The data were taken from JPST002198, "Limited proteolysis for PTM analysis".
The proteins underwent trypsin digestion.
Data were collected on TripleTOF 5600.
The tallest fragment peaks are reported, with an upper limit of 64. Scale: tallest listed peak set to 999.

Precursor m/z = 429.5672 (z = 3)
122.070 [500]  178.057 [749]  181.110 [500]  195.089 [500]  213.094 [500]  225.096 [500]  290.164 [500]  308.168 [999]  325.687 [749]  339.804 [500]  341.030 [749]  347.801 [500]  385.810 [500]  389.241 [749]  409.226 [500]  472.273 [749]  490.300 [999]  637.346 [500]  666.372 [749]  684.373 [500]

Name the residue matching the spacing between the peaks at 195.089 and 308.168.
Difference 113.079, in line with leucine or isoleucine (L/I) (residue mass 113.084).

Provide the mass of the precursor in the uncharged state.
(m/z − 1.00728) × 3 = 1285.680 Da.

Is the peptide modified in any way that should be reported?
Yes. Present: oxidation on M7.

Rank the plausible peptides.
GHLTLQM(+15.99)TTLR
Confidence in the match: 99%
Not ruled out: none close

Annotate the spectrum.
308.168: b3; 490.300: y4; 325.687: b6++; 195.089: b2; 290.164: b3-H2O; 409.226: b4; 637.346: y5

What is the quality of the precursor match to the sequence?
Compared with the calculated m/z (429.5677), the error amounts to -1.2 ppm.

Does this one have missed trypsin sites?
No site was missed.

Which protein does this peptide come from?
Phenylalanine--tRNA ligase alpha subunit (pheS, P67037, Escherichia coli), residues 36 to 46.